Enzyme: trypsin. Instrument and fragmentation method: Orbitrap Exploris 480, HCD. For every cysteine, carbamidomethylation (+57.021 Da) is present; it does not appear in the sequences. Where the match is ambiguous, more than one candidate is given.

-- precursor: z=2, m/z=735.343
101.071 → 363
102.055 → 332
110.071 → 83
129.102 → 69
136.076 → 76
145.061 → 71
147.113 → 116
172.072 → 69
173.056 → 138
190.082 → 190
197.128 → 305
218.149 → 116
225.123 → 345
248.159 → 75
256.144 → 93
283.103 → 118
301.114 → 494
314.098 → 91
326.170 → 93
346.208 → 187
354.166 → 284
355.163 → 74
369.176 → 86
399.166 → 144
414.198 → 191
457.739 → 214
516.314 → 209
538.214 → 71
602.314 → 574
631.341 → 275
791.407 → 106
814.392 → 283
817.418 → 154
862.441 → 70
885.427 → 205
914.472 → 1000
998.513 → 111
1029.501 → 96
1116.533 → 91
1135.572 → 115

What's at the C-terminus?
Lysine, symbol K.

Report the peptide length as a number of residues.
13 amino acid residues.

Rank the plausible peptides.
(-17.03)-QLESDPWDGIQAK
Match confidence: good

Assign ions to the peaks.
immonium Q: 101.071
immonium E: 102.055
y1-H2O: 129.102
y1: 147.113
a2: 197.128
y2: 218.149
b2: 225.123
a3: 326.170
y3: 346.208
b3: 354.166
internal DPW: 399.166
y8++: 457.739
y5: 516.314
b5-H2O: 538.214
y6: 631.341
y7: 817.418
y8: 914.472
y9: 1029.501
y10: 1116.533
Probable co-eluting peptide: DGQLLYTYLHLAPDPEQTK, charge 3, m/z 734.71; its peaks: b2 173.056, y2 248.159, b3 301.114, b4 414.198, y5 602.314, y7 814.392, y8 885.427, y9 998.513, y10 1135.572